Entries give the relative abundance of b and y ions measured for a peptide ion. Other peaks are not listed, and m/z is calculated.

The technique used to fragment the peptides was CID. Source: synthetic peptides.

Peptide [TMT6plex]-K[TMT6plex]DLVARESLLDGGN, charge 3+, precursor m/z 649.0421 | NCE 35
294.218 4 b1 2+
351.731 100 b2 2+
408.273 7 b3 2+
457.807 7 b4 2+
571.377 4 b6 2+
635.898 4 b7 2+
679.414 11 b8 2+
702.455 4 b2
735.956 19 b9 2+
792.498 26 b10 2+
850.011 30 b11 2+
878.522 11 b12 2+
907.033 22 b13 2+
1243.664 11 y12

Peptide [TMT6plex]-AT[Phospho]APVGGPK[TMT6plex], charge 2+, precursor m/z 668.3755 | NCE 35
301.207 8 b1
376.276 12 y1
427.768 3 y7 2+
473.328 14 y2
482.221 20 b2
518.276 1 y8 2+
530.350 7 y3
553.258 21 b3
587.371 23 y4
650.311 25 b4
686.440 5 y5
749.380 6 b5
783.493 79 y6
806.401 5 b6
854.530 100 y7
863.423 7 b7
960.475 4 b8
1035.544 1 y8

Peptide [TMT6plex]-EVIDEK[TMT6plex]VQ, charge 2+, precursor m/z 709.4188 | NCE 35
359.213 28 b1
458.281 26 b2
571.365 17 b3
586.850 100 b6 2+
603.403 18 y3
636.384 84 b7 2+
686.392 89 b4
732.445 64 y4
815.435 20 b5
847.472 23 y5
960.556 24 y6
1059.625 22 y7
1172.693 2 b6
1271.761 2 b7

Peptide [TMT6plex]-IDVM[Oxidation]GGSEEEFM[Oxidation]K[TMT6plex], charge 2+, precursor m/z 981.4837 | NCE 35
458.281 100 b2
928.465 67 y5
1258.582 33 y9
1504.686 33 y11

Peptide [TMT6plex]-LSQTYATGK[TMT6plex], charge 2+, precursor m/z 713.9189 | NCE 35
343.254 47 b1
376.276 23 y1
384.726 1 y5 2+
430.286 31 b2
433.297 50 y2
435.250 2 y6 2+
534.345 66 y3
542.795 2 y8 2+
558.345 48 b3
605.382 72 y4
659.393 61 b4
768.445 60 y5
822.456 44 b5
869.493 67 y6
893.493 49 b6
994.541 28 b7
997.552 32 y7
1051.562 8 b8
1084.584 100 y8

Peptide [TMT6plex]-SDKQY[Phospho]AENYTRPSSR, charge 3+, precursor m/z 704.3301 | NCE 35
262.151 3 y2
280.666 2 b3 2+
301.672 11 y5 2+
344.695 3 b4 2+
349.183 3 y3
352.196 10 y6 2+
432.229 1 b2
433.728 25 y7 2+
446.236 71 y4
466.210 11 b5 2+
490.749 100 y8 2+
501.728 5 b6 2+
555.270 13 y9 2+
560.324 14 b3
566.250 5 b7 2+
590.789 15 y10 2+
602.337 6 y5
623.271 5 b8 2+
688.383 27 b4
712.304 3 y11 2+
755.327 4 b10 2+
776.333 5 y12 2+
833.377 74 b11 2+
840.380 4 y13 2+
866.448 3 y7
881.904 5 b12 2+
897.894 3 y14 2+
925.420 3 b13 2+
931.412 12 b5
968.936 21 b14 2+
980.491 3 y8
1002.450 8 b6
1109.533 1 y9
1131.492 25 b7
1180.571 1 y10
1245.535 6 b8
1408.598 3 b9
1509.646 1 b10

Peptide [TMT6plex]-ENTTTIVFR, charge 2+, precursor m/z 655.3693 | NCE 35
322.187 9 y2
359.213 39 b1
421.256 9 y3
473.256 22 b2
534.340 9 y4
574.303 17 b3
635.388 17 y5
675.351 14 b4
736.435 19 y6
776.399 59 b5
837.483 22 y7
889.483 92 b6
951.526 63 y8
988.551 100 b7
1135.620 38 b8

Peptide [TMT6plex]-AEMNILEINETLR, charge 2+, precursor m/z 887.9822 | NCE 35
288.203 2 y2
301.207 15 b1
389.251 18 y3
430.250 47 b2
518.293 5 y4
561.290 18 b3
632.336 18 y5
675.333 68 b4
745.420 70 y6
788.417 76 b5
874.463 31 y7
901.501 38 b6
987.547 66 y8
1030.544 100 b7
1100.631 27 y9
1143.628 42 b8
1214.674 44 y10
1257.671 15 b9
1345.714 53 y11
1386.714 28 b10
1474.757 36 y12
1487.761 8 b11
1600.845 12 b12

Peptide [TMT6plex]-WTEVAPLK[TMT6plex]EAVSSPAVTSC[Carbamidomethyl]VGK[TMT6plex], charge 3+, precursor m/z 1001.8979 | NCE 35
376.276 29 y1
416.250 11 b1
433.297 21 y2
490.276 5 y7 2+
517.297 8 b2
532.366 13 y3
574.321 11 y9 2+
617.837 8 y10 2+
646.340 32 b3
661.353 8 y11 2+
692.396 24 y4
745.408 32 b4
746.406 11 y13 2+
756.945 42 b9 2+
779.428 16 y5
792.464 55 b10 2+
810.927 5 y14 2+
816.445 37 b5
841.998 100 b11 2+
880.476 47 y6
885.514 47 b12 2+
913.498 5 b6
929.030 76 b13 2+
979.544 42 y7
989.556 21 y15 2+
1013.075 18 b15 2+
1026.582 5 b7
1050.582 8 y8
1062.609 26 b16 2+
1094.624 39 y17 2+
1113.133 11 b17 2+
1130.143 26 y18 2+
1147.634 97 y9
1156.649 5 b18 2+
1179.677 11 y19 2+
1234.666 32 y10
1236.664 8 b19 2+
1244.198 11 y20 2+
1286.198 26 b20 2+
1294.722 34 y21 2+
1314.709 16 b21 2+
1321.698 45 y11
1383.840 3 b8
1420.767 13 y12
1491.804 18 y13
1583.920 3 b10
1620.846 8 y14
1682.988 5 b11
1857.052 5 b13

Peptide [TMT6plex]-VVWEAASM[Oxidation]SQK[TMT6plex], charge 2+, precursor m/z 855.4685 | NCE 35
329.239 50 b1
376.276 25 y1
428.307 75 b2
591.366 25 y3
614.386 25 b3
743.429 100 b4
814.466 100 b5
825.434 100 y5
885.503 50 b6
896.471 25 y6
967.508 50 y7
972.535 25 b7
1096.551 25 y8
1282.630 50 y9
1381.698 50 y10

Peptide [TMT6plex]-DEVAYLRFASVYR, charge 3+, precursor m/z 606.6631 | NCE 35
175.119 8 y1
338.182 3 y2
345.197 15 b1
371.698 2 y6 2+
437.251 3 y3
449.748 4 y7 2+
474.240 18 b2
506.290 10 y8 2+
524.283 15 y4
538.801 15 b7 2+
573.308 23 b3
587.822 11 y9 2+
595.320 14 y5
612.335 5 b8 2+
623.341 5 y10 2+
644.345 37 b4
647.853 6 b9 2+
672.875 26 y11 2+
691.369 24 b10 2+
737.396 54 y12 2+
740.904 68 b11 2+
742.388 100 y6
807.409 30 b5
822.435 77 b12 2+
920.493 6 b6

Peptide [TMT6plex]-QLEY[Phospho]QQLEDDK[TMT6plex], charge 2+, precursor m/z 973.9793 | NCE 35
358.229 32 b1
376.276 100 y1
471.313 26 b2
491.303 84 y2
600.355 42 b3
606.330 33 y3
735.372 35 y4
738.826 1 y9 2+
795.369 3 y10 2+
843.385 29 b4
848.456 32 y5
976.515 2 y6
1099.502 28 b6
1104.573 13 y7
1212.586 27 b7
1341.629 38 b8
1347.603 34 y8
1456.656 88 b9
1476.646 9 y9
1571.683 92 b10
1589.730 34 y10